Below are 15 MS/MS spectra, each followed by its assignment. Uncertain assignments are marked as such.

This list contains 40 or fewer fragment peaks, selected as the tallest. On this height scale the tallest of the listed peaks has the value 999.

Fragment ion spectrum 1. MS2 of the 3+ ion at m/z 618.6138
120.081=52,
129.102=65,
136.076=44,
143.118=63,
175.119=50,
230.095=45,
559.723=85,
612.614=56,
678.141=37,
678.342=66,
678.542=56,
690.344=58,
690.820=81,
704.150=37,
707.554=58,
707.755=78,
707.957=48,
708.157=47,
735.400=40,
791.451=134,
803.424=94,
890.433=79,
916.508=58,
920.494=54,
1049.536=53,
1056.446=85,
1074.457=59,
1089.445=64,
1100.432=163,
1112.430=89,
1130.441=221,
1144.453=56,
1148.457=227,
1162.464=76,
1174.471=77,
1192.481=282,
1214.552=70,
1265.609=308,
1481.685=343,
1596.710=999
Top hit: M(+15.99)KD(-18.01)TDSEEEIREAFR, 80%; else something else, 20%
Fragment ions:
120.08 imm F
175.12 y1
612.61 precursor-H2O(3+)
690.82 y11(2+)
791.45 y6
920.49 y7
1049.54 y8
1265.61 y10
1481.69 y12

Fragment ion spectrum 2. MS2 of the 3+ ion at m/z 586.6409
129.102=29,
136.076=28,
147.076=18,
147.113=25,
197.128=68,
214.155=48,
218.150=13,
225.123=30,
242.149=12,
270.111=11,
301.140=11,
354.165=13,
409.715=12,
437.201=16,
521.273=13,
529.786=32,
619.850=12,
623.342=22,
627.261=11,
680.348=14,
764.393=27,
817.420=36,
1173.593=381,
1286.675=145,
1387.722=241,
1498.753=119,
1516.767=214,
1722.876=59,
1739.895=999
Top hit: QLETIDQLH(+57.02)LEYAK, 75%; else something else, 25%
Fragment ions:
129.10 y1-H2O
136.08 imm Y
147.11 y1
214.16 a2
218.15 y2
225.12 b2-NH3
242.15 b2
354.17 b3-NH3
521.27 y8-NH3(2+)
529.79 y8(2+)
623.34 y5
680.35 b11-H2O(2+)
817.42 y6
1173.59 y9
1286.68 y10
1387.72 y11
1498.75 y12-H2O
1516.77 y12

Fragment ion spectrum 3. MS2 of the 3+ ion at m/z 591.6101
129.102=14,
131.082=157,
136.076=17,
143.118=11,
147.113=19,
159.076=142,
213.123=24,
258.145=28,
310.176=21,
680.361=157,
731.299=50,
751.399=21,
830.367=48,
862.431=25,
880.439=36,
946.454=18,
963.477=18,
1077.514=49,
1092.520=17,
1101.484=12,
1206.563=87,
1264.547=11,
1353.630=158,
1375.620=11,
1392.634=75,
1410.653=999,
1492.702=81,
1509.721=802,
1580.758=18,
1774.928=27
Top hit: unidentified

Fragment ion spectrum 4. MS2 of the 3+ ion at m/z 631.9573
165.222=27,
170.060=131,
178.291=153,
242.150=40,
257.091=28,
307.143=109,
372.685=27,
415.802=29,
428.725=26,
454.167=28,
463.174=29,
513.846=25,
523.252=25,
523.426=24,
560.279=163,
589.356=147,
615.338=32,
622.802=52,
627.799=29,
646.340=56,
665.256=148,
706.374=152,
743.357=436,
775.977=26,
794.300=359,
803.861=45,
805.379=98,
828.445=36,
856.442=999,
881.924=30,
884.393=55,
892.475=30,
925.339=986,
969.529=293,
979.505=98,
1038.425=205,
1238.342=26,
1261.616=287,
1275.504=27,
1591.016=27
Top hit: KLEEDQIIMEDQN(+0.98)C(+57.02)K, 60%; else KLEEDQIIMEDQ(+0.98)NC(+57.02)K, 30%
Taxon: Mus musculus
Fragment ions, taking the likeliest candidate:
242.15 int. QI
307.14 y2
428.73 b7(2+)
454.17 y7-H2O(2+)
463.17 y7(2+)
665.26 y5
743.36 b6
794.30 y6
828.45 a7
856.44 b7
925.34 y7
969.53 b8
1038.43 y8

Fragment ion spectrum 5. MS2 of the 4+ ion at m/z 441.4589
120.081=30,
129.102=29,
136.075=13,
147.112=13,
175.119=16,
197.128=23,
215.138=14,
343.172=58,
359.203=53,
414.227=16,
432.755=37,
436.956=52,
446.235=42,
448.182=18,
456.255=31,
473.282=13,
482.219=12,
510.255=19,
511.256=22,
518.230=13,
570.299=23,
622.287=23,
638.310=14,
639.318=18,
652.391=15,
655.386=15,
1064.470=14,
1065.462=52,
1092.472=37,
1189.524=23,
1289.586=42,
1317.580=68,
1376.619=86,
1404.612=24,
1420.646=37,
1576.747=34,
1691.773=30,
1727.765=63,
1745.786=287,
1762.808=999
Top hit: RADLNQGIGEPQSPSR and a calcium ion in place of two protons (+37.947 Da), position not fixed by the fragments, 90%
Taxon: Mus musculus
Fragment ions:
175.12 y1
343.17 b3
359.20 y3
436.96 precursor-H2O(4+)
446.24 y4
448.18 y8(2+)
456.26 b4
570.30 b5
1064.47 a10
1065.46 y10
1092.47 b10
1189.52 b11
1289.59 a12
1317.58 b12
1376.62 a13
1404.61 b13
1420.65 y13
1762.81 precursor

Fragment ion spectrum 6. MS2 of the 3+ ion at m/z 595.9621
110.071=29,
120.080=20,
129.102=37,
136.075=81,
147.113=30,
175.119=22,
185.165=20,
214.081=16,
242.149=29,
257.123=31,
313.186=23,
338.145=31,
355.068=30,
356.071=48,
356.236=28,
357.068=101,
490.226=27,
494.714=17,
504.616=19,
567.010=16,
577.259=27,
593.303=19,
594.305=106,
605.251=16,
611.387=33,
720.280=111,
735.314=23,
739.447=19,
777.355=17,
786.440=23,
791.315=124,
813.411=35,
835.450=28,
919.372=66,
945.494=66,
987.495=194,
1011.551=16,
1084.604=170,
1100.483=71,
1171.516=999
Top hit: no reliable match

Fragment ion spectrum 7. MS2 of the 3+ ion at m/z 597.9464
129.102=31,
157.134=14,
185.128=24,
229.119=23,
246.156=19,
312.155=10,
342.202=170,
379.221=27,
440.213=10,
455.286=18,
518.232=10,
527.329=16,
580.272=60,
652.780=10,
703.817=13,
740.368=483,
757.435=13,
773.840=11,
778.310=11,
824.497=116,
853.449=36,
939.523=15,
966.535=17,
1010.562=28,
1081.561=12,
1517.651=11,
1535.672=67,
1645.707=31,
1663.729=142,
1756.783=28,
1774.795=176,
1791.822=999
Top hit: KQELEEIC(+57.02)HDLEAR with a sodium ion in place of a proton (+21.982 Da); the site is not settled, 40%; else something else, 60%
Fragment ions:
246.16 y2
652.78 b10(2+)
703.82 y11(2+)
740.37 y6
773.84 b12(2+)
1517.65 y12-H2O
1535.67 y12
1645.71 y13-H2O
1663.73 y13
1791.82 precursor

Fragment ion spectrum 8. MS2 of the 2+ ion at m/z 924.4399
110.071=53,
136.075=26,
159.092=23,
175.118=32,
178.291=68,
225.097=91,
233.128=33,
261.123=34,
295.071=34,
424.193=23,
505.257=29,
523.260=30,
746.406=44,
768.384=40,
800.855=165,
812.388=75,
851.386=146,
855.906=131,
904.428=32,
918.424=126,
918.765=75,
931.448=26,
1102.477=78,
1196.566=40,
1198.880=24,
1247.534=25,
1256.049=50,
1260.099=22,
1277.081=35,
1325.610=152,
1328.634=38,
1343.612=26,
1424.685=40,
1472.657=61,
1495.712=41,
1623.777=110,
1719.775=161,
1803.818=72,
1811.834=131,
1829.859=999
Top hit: HSQAVEELADQLEQTK with a sodium ion in place of a proton (+21.982 Da) (unlocalised), 90%
Taxon: Mus musculus
Fragment ions:
110.07 imm H
225.10 b2
424.19 b4
505.26 y4
523.26 b5
746.41 y6
800.86 b14(2+)
812.39 y14(2+)
851.39 b15(2+)
855.91 y15(2+)
1102.48 b10
1196.57 y10
1325.61 y11
1343.61 b12
1424.69 y12
1472.66 b13
1495.71 y13
1623.78 y14

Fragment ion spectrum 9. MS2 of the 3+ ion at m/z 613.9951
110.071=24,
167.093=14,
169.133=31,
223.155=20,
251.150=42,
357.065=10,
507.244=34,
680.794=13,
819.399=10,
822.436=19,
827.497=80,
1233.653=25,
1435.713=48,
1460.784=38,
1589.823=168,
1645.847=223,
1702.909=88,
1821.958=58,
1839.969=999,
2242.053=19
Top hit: HLEINPDH(+57.02)PIVETLR, 40%; else something else, 60%
Fragment ions:
110.07 imm H
223.16 a2
251.15 b2
507.24 b8(2+)
819.40 b7
827.50 y7
1233.65 y10
1460.78 y12
1589.82 y13
1702.91 y14
1839.97 precursor

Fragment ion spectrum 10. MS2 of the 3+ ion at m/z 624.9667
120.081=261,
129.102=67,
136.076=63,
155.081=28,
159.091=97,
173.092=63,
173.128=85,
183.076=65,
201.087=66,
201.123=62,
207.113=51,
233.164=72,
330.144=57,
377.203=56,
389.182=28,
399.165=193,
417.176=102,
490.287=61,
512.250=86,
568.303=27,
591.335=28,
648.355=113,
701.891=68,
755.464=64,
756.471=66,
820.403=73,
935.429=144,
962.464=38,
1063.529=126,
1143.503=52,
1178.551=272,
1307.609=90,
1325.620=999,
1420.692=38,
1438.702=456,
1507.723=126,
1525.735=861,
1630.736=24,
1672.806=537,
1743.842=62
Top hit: EAFSLFDKDGDGTIT(+27.99)TK, 45%; else EAFSLFDKDGDGTITT(+27.99)K, 45%
Fragment ions, taking the likeliest candidate:
120.08 imm F
129.10 y1-H2O
173.09 a2
173.13 int. SL-CO
183.08 b2-H2O
201.09 b2
201.12 int. SL
330.14 b3-H2O
377.20 y3
417.18 b4-H2O
490.29 y4
591.34 y5
648.36 y6
820.40 y8
935.43 y9
1063.53 y10
1178.55 y11
1307.61 y12-H2O
1325.62 y12
1420.69 y13-H2O
1438.70 y13
1507.72 y14-H2O
1525.74 y14
1672.81 y15
1743.84 y16

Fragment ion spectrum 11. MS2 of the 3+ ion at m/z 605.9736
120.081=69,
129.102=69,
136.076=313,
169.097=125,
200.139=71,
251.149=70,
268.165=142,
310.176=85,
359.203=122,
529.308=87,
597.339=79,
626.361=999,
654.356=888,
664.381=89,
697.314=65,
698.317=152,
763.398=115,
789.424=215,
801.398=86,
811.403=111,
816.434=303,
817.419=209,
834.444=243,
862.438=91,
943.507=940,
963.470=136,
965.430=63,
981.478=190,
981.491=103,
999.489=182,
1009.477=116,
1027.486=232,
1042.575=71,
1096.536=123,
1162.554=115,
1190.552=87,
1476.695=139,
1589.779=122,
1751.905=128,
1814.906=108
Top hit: HIVLSGGS(+27.99)TM(+15.99)YPGLPSR, 20%; else HIVLSGGST(+27.99)M(+15.99)YPGLPSR, 20%; else something else, 60%
Fragment ions, taking the likeliest candidate:
136.08 imm Y
251.15 b2
268.17 int. PGL
359.20 y3
529.31 y5
626.36 y6
664.38 b7
789.42 y7
862.44 b9-H2O
999.49 a10
1009.48 b10-H2O
1027.49 b10
1162.55 a11
1190.55 b11

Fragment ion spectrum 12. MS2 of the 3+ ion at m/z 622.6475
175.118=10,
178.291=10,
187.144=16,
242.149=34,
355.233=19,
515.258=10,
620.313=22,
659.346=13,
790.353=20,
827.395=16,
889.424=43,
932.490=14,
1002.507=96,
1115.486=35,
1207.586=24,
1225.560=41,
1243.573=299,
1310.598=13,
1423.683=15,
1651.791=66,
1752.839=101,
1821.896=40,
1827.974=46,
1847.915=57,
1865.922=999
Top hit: ITDIIGKEEGLGAENLR with a calcium ion in place of two protons (+37.947 Da) (unlocalised), 40%; else something else, 60%
Fragment ions:
175.12 y1
187.14 a2
659.35 y6
1207.59 b11
1310.60 y12
1423.68 y13
1651.79 y15
1752.84 y16
1865.92 precursor

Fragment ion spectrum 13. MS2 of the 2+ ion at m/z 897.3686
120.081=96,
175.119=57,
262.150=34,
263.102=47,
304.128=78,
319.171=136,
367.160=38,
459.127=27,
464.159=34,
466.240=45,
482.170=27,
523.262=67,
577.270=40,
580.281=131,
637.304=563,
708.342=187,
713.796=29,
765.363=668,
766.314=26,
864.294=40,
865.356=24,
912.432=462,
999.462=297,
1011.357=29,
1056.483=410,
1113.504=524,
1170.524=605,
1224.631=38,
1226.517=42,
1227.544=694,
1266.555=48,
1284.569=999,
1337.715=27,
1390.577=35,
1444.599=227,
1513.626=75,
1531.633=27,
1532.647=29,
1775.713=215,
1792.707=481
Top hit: FS(+27.99)SC(+57.02)GGGGGSFGAGGGFGSR, 85%; else something else, 15%
Error: +0.2 ppm; Share of listed intensity explained: 86%; Cleavages seen: 18 of 19; Taxon: Homo sapiens
Fragment ions:
120.08 imm F
175.12 y1
262.15 y2
263.10 b2
319.17 y3
466.24 y4
523.26 y5
580.28 y6
637.30 y7
708.34 y8
713.80 y17-H2O(2+)
765.36 y9
766.31 y18(2+)
864.29 b10-H2O
912.43 y10
999.46 y11
1011.36 b11-H2O
1056.48 y12
1113.50 y13
1170.52 y14
1227.54 y15
1266.56 y16-H2O
1284.57 y16
1444.60 y17
1513.63 y18-H2O
1531.63 y18
1532.65 y18 M+1

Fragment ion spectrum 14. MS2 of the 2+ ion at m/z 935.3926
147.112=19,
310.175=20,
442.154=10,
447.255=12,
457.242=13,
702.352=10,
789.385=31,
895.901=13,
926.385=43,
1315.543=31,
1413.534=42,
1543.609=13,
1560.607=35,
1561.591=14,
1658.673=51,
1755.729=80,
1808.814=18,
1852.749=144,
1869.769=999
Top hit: NPDDITQEEYGEFYK with a sodium ion in place of a proton (+21.982 Da) (unlocalised), 90%
Taxon: Mus musculus
Fragment ions:
147.11 y1
310.18 y2
442.15 b4
457.24 y3
926.39 precursor-H2O(2+)
1315.54 y10
1413.53 b12
1560.61 b13
1658.67 y13
1755.73 y14
1869.77 precursor

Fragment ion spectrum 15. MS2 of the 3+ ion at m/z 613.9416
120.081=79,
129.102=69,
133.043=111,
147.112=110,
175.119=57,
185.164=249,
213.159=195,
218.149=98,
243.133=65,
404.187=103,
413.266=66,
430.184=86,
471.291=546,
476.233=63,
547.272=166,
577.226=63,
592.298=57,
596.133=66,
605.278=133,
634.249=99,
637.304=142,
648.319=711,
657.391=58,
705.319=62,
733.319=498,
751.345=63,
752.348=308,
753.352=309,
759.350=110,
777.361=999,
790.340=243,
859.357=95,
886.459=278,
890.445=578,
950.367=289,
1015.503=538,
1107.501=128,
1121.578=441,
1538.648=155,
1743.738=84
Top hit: (+57.02)-KM(+15.99)EDGVGC(+57.02)LETAEEAK, 35%; else KM(+15.99)ED(+57.02)GVGC(+57.02)LETAEEAK, 20%; else K(+57.02)M(+15.99)EDGVGC(+57.02)LETAEEAK, 20%; else something else, 25%
Fragment ions, taking the likeliest candidate:
129.10 y1-H2O
133.04 imm C(cam)
147.11 y1
218.15 y2
243.13 int. LE
476.23 y4
547.27 y5
577.23 b4
634.25 b5
648.32 y6
705.32 a6
733.32 b6
759.35 y7-H2O
777.36 y7
790.34 b7
890.45 y8
950.37 b8
1107.50 y10

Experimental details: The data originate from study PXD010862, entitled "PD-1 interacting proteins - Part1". Sample origin: Mus musculus. The study identifies proteins interacting with the coinhibitory receptor PD-1 in primary mouse CD4+ effector T cells by affinity purification of endogenously Twin-Strep-tagged PD-1 followed by mass spectrometry. Cells from PD-1-OST knock-in mice and from wild-type control mice were left unstimulated or treated with pervanadate for 2, 5 or 15 min, in three independent biological replicates. The sample was digested using trypsin. Acquisition was done on Orbitrap Fusion Lumos. Processing: isotope clusters collapsed and converted to charge 1; other peaks left as measured.